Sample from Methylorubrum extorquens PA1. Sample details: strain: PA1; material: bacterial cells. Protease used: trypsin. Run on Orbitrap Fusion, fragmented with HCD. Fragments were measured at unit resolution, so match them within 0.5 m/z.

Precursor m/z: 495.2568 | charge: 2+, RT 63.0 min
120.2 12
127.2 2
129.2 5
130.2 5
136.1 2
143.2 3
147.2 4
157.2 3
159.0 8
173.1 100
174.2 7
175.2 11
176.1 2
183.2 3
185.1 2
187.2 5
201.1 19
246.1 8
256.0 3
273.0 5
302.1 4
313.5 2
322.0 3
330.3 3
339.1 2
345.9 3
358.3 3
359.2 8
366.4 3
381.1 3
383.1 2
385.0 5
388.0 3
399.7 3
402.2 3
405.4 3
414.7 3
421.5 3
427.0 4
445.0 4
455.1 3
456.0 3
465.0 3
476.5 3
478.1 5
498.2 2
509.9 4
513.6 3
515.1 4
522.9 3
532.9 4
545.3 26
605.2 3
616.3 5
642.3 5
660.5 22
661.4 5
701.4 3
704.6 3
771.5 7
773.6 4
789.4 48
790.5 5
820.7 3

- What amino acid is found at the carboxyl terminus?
  R = arginine.

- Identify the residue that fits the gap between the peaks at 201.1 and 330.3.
  With a residue mass of 129.0, glutamate (E) matches the gap of 129.2.

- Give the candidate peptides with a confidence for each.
  SIEDWIAR
How sure: 99%
Other possibilities: none close

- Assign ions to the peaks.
  Imm-W	159.0
a2	173.1
y1	175.2
b2-H2O	183.2
b2	201.1
y2	246.1
a3	302.1
b3	330.3
y3	359.2
y4	545.3
y5-H2O	642.3
y5	660.5
y5 M+1	661.4
y6	789.4
y6 M+1	790.5

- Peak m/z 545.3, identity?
  The peak at m/z 545.3 comes from y4, that is, the last 4 residues (WIAR), charge 1+.

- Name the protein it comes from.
  Glycosyltransferase family 2 protein (KEC54_09145, A0AAX3WJI7), residues 103 to 110; it is shared, with other genes numbering 2.

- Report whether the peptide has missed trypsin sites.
  No missed sites.

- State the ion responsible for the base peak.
  That peak, m/z 173.1, is a2: the first 2 residues (SI), charge 1+, minus CO.